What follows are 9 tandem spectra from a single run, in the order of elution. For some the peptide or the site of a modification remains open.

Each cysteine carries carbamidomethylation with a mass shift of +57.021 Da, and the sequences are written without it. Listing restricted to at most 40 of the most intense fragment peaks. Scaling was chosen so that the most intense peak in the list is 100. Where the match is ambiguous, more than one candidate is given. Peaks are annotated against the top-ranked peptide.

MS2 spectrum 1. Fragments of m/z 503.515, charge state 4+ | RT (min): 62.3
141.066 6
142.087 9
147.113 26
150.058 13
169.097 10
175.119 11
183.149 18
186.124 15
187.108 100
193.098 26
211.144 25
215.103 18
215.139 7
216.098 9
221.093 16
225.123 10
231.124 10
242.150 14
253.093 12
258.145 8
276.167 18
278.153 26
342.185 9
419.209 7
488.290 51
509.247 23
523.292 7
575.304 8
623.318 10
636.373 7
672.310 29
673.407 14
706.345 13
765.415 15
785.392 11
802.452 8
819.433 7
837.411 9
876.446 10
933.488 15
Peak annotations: 147.113 = y1, 278.153 = y2, 342.185 = internal-PLM, 488.290 = y4, 673.407 = y6, 802.452 = y7
Ranked matches:
1. SKLTYDELQ(deam)QEGKPLMK isolated at M+2 [tentative]
2. SKLTYDELQQ(deam)EGKPLMK isolated at M+2 [tentative]

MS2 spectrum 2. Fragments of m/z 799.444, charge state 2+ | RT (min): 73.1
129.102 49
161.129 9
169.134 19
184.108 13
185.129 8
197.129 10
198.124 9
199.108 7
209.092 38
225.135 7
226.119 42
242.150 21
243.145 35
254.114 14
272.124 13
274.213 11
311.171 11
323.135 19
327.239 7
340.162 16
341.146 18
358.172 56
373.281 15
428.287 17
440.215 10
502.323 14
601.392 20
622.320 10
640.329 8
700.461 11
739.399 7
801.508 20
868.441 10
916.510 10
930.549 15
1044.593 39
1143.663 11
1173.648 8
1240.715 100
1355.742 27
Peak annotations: nothing assigned
Ranked matches: none found

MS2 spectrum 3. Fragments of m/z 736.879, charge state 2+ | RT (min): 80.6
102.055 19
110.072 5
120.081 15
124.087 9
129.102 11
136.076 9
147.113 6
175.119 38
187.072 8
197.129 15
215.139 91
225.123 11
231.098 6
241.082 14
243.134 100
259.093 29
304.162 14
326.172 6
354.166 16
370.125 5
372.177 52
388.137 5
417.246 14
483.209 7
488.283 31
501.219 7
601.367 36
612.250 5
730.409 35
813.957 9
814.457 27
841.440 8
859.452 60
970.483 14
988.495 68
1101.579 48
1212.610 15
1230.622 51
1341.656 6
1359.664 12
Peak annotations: nothing assigned
Ranked matches: unassigned

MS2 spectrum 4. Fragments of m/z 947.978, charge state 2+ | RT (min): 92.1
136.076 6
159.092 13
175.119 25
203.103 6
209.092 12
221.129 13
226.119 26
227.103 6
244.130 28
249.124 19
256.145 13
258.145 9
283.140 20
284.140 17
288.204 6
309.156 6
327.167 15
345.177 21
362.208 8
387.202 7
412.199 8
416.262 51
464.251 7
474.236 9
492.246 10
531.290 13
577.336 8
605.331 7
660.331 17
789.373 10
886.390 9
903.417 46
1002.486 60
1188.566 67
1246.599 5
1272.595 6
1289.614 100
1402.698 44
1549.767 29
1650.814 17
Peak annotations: 159.092 = Imm-W, 175.119 = y1, 258.145 = b2, 288.204 = y2, 327.167 = b3-18, 345.177 = b3, 362.208 = internal-FLT, 387.202 = internal-TWV, 416.262 = y3, 464.251 = a4, 474.236 = b4-18, 492.246 = b4, 531.290 = y4, 577.336 = a5, 605.331 = b5, 660.331 = y5, 789.373 = y6, 886.390 = y7-17, 903.417 = y7, 1002.486 = y8, 1188.566 = y9, 1272.595 = y10-17, 1289.614 = y10, 1402.698 = y11, 1549.767 = y12
Ranked matches:
1. EKSFLTWVNEEDQLR isolated at M+1 [firm]
Elemental formula: C84H128N22O28; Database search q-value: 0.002

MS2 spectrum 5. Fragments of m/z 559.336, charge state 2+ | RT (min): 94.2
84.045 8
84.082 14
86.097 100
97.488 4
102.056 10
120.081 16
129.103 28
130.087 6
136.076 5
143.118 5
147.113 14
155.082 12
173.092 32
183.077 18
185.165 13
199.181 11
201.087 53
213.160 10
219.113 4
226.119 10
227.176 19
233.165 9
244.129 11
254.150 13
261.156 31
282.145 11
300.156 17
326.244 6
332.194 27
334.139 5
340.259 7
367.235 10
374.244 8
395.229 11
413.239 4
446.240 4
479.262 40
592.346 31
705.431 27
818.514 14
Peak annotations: nothing assigned
Ranked matches: no confident match

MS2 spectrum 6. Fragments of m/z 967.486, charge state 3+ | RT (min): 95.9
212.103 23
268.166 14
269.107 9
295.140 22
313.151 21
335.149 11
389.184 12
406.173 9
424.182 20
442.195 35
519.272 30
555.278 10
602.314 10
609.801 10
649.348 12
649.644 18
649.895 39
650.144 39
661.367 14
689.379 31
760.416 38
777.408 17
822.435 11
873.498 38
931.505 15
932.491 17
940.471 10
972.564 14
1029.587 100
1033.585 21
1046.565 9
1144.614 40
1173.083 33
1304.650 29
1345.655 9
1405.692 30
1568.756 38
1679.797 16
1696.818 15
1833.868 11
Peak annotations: 212.103 = internal-PGG, 335.149 = y2, 519.272 = y4, 689.379 = y6, 760.416 = y7, 873.498 = y8, 972.564 = y9, 1029.587 = y10, 1144.614 = y11, 1304.650 = b13
Ranked matches:
1. QPGGVEAGLVMHQYQCN(deam)GVLAGIAICR isolated at M+1 [good]
Elemental formula: C123H199N37O38S3

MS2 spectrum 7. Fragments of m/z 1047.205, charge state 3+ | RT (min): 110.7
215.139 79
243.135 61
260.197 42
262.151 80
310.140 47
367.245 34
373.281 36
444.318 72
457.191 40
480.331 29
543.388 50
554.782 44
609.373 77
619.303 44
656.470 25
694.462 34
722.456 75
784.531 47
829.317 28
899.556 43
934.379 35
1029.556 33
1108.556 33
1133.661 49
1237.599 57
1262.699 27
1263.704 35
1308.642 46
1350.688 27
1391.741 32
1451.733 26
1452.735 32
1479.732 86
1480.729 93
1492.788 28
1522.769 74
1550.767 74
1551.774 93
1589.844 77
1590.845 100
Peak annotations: nothing assigned
Ranked matches: none found

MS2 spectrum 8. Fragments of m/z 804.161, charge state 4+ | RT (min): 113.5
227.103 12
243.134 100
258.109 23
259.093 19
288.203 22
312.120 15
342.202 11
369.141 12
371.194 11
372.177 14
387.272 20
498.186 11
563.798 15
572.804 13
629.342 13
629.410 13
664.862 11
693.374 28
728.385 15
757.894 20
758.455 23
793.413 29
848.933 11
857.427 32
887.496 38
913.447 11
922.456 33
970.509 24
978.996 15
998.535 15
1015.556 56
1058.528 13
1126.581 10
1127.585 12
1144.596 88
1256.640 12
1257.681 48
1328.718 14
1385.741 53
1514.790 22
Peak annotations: 243.134 = b2, 258.109 = internal-EQ, 259.093 = internal-EE, 288.203 = y2, 342.202 = b3, 371.194 = internal-LEQ, 372.177 = internal-EEL, 387.272 = y3, 563.798 = y9-18^2, 572.804 = y9^2, 629.342 = y10^2, 629.410 = y5, 664.862 = y11^2, 728.385 = b6, 758.455 = y6, 857.427 = b7, 887.496 = y7, 970.509 = b8, 998.535 = y8-17, 1015.556 = y8, 1126.581 = y9-18, 1127.585 = y9-18 M+1, 1144.596 = y9, 1257.681 = y10, 1328.718 = y11
Ranked matches:
1. LEVEKEELQ(deam)AALEEAEAALEQEENKVLR isolated at M+2 [tentative]
2. LEVEKEELQAALEEAEAALEQEENKVLR isolated at M+3 [speculative]

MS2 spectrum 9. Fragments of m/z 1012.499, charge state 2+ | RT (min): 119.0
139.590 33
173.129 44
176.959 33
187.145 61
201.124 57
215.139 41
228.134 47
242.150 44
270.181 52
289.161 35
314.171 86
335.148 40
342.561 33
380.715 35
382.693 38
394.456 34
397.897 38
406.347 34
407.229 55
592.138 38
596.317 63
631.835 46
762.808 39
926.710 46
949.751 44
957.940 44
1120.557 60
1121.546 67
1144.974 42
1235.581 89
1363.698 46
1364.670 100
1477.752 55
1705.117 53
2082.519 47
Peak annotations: 187.145 = a2, 215.139 = b2, 289.161 = y3, 1121.546 = y10, 1364.670 = y12, 1477.752 = y13
Ranked matches:
1. TLSNEIKDIM(ox)DQISEGGR isolated at M+2 [good]
Elemental formula: C82H140N24O33S

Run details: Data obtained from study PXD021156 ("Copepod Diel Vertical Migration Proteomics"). Sample conditions: organism: Pleuromamma xiphias; material: whole body (single copepod); setting: open ocean, subtropical Atlantic, plankton tow. Peptides were produced with trypsin as the protease. Run on Q Exactive, fragmented with HCD.